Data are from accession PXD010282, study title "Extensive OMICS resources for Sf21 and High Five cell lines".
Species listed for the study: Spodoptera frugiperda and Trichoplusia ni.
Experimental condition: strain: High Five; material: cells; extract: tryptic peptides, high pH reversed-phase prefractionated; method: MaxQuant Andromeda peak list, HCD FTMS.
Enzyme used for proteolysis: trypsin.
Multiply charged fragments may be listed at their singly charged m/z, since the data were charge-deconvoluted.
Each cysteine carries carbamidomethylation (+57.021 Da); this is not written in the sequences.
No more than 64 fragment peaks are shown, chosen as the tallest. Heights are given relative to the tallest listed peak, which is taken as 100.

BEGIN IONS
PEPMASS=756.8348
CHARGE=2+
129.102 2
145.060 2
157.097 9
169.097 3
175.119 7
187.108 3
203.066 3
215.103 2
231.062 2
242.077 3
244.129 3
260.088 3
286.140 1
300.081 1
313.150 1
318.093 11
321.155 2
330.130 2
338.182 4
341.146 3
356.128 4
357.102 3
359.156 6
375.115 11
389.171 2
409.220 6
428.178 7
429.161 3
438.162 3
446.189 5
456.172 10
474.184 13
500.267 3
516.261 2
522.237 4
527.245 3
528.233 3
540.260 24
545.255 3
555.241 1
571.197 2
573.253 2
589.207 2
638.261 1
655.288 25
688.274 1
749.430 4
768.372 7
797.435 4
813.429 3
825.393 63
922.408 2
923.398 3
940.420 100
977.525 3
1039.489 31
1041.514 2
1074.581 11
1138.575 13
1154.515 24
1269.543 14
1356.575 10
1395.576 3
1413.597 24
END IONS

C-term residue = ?
R, arginine.

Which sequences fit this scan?
VGSDDVDGIDMAYR
Match confidence: almost certain
Could also be: nothing close

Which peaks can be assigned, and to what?
y1 175.12, y2 338.18, y3 409.22, y4 540.26, y5 655.29, y6 768.37, y7 825.39, y8 940.42, y9 1039.49, y10 1154.52, y11 1269.54, y12 1356.58, y13 1413.60, b2 157.10, b3 244.13, b4 359.16, b5 474.18, b6 573.25, b7 688.27, y2-NH3 321.16, y5-NH3 638.26, y8-H2O 922.41, y8-NH3 923.40, y13-H2O 1395.58, b4-H2O 341.15, b5-H2O 456.17, b6-H2O 555.24, a2 129.10, a5 446.19, a6 545.26, int GS 145.06, int DV-CO 187.11, int SD 203.07, int DV 215.10, int DD 231.06, int GSD-H2O 242.08, int GSD 260.09, int DGI 286.14, int SDD-H2O 300.08, int SDD 318.09, int DDV 330.13, int GSDD 375.12